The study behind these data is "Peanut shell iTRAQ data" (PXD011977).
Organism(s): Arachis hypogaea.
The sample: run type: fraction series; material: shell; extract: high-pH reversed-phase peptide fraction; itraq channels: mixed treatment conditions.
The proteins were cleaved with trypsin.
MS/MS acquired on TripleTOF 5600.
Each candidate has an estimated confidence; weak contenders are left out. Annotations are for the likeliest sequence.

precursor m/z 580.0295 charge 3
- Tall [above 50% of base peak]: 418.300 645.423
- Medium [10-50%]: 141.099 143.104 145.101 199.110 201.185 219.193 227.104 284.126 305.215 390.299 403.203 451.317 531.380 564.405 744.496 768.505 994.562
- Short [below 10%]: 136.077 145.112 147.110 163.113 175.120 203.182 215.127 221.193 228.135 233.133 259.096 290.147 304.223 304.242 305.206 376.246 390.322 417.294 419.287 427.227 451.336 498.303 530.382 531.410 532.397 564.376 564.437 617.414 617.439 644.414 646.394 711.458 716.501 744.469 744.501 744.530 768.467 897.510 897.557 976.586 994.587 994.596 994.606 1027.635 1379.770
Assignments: 451.317 -> y1 | 564.405 -> y2 | 711.458 -> y3 | 768.505 -> y4 | 994.587 -> y6 | 418.300 -> b1 | 531.380 -> b2 | 645.423 -> b3 | 744.496 -> b4 | 976.586 -> y6-H2O | 390.299 -> a1 | 617.439 -> a3 | 716.501 -> a4 | 227.104 -> int. PE | 228.135 -> int. LN | 284.126 -> int. PEG
Suggested sequence: [iTRAQ8plex]-ILNVPEGFLK[iTRAQ8plex]
Reliability: 99%
Mods: an iTRAQ 8-plex tag on the N-terminus and an iTRAQ 8-plex tag on K10; Formula: C68[13C]14H136N18[15N]2O20; Share of listed intensity explained: 55%; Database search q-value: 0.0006; Precursor neutral mass: 1737.067 Da